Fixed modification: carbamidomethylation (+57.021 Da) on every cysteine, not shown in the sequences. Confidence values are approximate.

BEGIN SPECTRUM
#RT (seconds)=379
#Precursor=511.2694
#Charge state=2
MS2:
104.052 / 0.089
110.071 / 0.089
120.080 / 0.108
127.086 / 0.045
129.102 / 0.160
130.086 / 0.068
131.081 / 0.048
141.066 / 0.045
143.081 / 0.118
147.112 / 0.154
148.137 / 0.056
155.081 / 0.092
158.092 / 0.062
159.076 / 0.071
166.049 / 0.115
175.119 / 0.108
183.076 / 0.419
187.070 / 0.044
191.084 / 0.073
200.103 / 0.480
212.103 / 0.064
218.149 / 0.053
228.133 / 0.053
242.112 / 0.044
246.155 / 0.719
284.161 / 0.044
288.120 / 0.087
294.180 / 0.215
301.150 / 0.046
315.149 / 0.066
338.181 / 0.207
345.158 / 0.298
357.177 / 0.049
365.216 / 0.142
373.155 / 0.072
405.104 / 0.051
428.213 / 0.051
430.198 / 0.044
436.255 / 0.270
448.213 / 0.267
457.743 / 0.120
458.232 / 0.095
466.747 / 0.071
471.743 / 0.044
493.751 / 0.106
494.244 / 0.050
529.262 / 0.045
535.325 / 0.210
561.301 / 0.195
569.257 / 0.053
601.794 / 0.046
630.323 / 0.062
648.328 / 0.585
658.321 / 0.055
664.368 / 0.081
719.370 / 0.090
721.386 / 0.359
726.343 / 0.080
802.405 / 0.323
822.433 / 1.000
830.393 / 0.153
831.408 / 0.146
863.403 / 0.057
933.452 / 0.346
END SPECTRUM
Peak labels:
- 120.080: immonium F
- 129.102: y1-H2O
- 130.086: y1-NH3
- 131.081: TG-CO internal
- 141.066: TG-H2O internal
- 143.081: AA internal
- 147.112: y1
- 159.076: TG internal
- 183.076: b2-NH3
- 187.070: GE internal
- 200.103: b2
- 288.120: TGE internal
- 294.180: y2
- 301.150: b3
- 357.177: GEVA internal
- 365.216: y3
- 436.255: y4
- 466.747: y9-H2O²⁺
- 535.325: y5
- 569.257: b6-NH3
- 664.368: y6
- 721.386: y7
- 822.433: y8
Top hit: AQTGEVAAFK (prob. 0.99)
Chemical formula: C45H72N12O15 | Theoretical neutral mass: 1020.5240 Da | Precursor error: +0.2 ppm | Matched intensity: 45% | Bonds covered: 8 of 9 | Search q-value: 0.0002 | Measured neutral mass: 1020.524 Da | Residues whose order the peaks leave open: A1-Q2

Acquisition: Digest: trypsin. Acquired on Orbitrap Fusion Lumos.